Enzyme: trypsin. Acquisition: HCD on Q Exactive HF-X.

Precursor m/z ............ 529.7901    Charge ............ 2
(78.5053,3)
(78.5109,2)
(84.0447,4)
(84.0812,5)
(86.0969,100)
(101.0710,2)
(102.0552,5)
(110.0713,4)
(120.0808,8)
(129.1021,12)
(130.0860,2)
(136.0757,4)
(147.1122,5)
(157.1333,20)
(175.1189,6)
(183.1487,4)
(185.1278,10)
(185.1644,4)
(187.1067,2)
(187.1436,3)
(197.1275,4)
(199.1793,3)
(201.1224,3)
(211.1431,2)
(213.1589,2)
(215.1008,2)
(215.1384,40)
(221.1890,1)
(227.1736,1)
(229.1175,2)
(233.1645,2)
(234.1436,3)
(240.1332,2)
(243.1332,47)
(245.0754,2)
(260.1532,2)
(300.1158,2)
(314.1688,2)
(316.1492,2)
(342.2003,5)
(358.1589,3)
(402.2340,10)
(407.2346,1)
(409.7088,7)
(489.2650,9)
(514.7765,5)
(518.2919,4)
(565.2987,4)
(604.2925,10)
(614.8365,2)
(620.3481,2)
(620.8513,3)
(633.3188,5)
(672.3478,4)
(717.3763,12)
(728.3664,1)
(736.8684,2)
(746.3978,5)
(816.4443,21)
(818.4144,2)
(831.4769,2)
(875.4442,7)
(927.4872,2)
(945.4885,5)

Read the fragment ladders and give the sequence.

Converting the precursor at m/z 529.7901 (2+) to neutral mass gives 1057.566 Da.

The y-ion series, read from the C-terminus, with a start of 19.018 (water plus a proton):
y1 147.1122: +128.0944 = K
y2 234.1436: +87.0314 = S
y4 402.2340: +168.0904 = maybe A + P; order not shown
y5 489.2650: +87.0310 = S
y6 604.2925: +115.0275 = D
y7 717.3763: +113.0838 = L/I
y8 816.4443: +99.0680 = V
y9 945.4885: +129.0442 = E
Beyond the last y ion, up to the whole peptide (MH+): 113.08 = L/I

For the b series, read from the N-terminus and start from a proton (1.007):
b2 243.1332: +242.1259 = maybe E + L/I, or K + N; order not shown
b3 342.2003: +99.0671 = V

Result: LEVLDS{168.0904}SK, incomplete where a mass is shown. Any L could be I.

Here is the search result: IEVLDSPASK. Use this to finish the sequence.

PA weighs 168.090, for the gap of 168.0904.
Its calculated mass is 1057.566 Da, and the precursor gives 1057.566.

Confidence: 0.99
Ions assigned: 84.04 imm(E-H2O); 84.08 imm(K-NH3); 86.10 imm(L/I); 102.06 imm(E); 129.10 y1-H2O+; 130.09 y1-NH3+; 147.11 y1+; 185.16 internal-VL-CO; 201.12 internal-EV-CO; 213.16 internal-VL; 215.14 a2+; 229.12 internal-EV; 234.14 y2+; 243.13 b2+; 300.12 internal-DSP; 316.15 internal-LDS; 342.20 b3+; 402.23 y4+; 489.27 y5+; 604.29 y6+; 717.38 y7+; 816.44 y8+; 945.49 y9+
Probable co-eluting peptide: ALELDGQSVK (2+), giving 185.13 b2+; 314.17 b3+; 518.29 y5+; 633.32 y6+; 746.40 y7+; 875.44 y8+